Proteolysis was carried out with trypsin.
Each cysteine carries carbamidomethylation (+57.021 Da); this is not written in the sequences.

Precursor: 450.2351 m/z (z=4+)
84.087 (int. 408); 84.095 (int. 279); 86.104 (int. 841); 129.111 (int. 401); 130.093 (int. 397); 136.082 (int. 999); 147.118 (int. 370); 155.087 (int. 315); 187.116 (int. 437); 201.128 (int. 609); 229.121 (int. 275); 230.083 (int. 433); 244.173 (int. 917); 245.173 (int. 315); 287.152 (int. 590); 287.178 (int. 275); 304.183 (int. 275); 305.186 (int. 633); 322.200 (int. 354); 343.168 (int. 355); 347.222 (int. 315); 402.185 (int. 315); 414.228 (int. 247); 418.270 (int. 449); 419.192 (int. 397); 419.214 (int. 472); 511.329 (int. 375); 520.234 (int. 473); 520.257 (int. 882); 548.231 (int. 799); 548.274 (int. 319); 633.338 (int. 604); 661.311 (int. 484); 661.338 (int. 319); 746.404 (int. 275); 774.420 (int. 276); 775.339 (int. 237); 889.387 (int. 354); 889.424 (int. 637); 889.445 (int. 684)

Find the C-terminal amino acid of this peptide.
Lysine, written K.

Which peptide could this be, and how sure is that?
FRDELLDVNYDISAK - very strong

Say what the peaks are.
147.118 [y1], 305.186 [y3], 418.270 [y4], 304.183 [b2], 419.214 [b3], 548.231 [b4], 661.338 [b5], 774.420 [b6], 889.445 [b7], 633.338 [b10(2+)], 130.093 [y1-NH3], 201.128 [y2-NH3], 287.178 [y3-H2O], 287.152 [b2-NH3], 402.185 [b3-NH3], 520.257 [a4], 129.111 [imm(R)]

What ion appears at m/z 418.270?
At m/z 418.270: y4, corresponding to the last 4 residues (ISAK), charge 1+.